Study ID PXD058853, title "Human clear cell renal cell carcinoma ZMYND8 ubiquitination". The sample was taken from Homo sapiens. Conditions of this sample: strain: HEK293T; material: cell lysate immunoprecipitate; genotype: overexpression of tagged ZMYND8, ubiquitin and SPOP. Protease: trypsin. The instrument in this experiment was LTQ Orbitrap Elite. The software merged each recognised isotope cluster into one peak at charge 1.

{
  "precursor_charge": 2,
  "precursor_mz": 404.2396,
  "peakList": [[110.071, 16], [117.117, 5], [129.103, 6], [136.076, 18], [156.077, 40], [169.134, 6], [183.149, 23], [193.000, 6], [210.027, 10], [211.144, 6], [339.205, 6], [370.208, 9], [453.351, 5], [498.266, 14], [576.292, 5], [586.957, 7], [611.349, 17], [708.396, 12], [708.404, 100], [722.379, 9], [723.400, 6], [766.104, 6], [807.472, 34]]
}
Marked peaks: 156.08 y1 +H, 370.21 y3 +TL, 498.27 y4 +Q, 611.35 y5 +L, 708.40 y6 +P, 169.13 a2, 807.47 p, 183.15 internal PL-CO, 211.14 internal PL, 110.07 H immonium
Possible peptides:
1) VPLQTLH, near certain
Chemical formula: C37H62N10O10
Source protein: Putative ATP-dependent RNA helicase DHX57 (DHX57, Q6P158)
Location: 96-102
Organism: Homo sapiens
Observed mass: 806.465 Da
Residues whose order the peaks leave open: T5-L6